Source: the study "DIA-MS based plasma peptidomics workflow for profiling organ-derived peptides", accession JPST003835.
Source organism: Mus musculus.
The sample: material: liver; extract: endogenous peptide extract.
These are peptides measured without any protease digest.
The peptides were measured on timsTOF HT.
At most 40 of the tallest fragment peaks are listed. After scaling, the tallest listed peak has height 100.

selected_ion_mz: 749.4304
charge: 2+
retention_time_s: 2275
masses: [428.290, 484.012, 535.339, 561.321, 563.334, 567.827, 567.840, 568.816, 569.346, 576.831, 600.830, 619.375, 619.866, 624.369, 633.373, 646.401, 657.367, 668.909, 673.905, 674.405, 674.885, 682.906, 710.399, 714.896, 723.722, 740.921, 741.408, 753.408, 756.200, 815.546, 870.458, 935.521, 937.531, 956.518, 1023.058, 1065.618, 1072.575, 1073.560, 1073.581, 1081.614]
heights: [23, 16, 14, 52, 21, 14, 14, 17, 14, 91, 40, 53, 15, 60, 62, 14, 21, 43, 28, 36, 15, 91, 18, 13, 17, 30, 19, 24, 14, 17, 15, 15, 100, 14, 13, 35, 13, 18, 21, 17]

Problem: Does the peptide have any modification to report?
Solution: No.

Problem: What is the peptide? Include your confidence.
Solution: AILQHFNLKSLVD - near certain, 99%

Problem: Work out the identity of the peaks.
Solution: 561.321: y5, 674.405: y6, 935.521: y8, 1072.575: y9, 600.830: y10^2, 657.367: y11^2, 563.334: b5, 710.399: b6, 937.531: b8, 1065.618: b9, 576.831: b10^2, 633.373: b11^2, 682.906: b12^2, 567.827: b10-18^2, 624.369: b11-18^2, 673.905: b12-18^2, 535.339: a5, 740.921: prec-17^2, 428.290: int(KSLV)

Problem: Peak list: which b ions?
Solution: b5, b6, b8, b9, b10, b11 and b12.

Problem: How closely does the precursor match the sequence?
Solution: The calculated m/z comes out at 749.4248, for an error of +7.4 ppm.

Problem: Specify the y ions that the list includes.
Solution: y5, y6, y8, y9, y10 and y11.

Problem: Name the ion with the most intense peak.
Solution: The ion b8 accounts for m/z 937.531: the first 8 residues (AILQHFNL), charge 1+.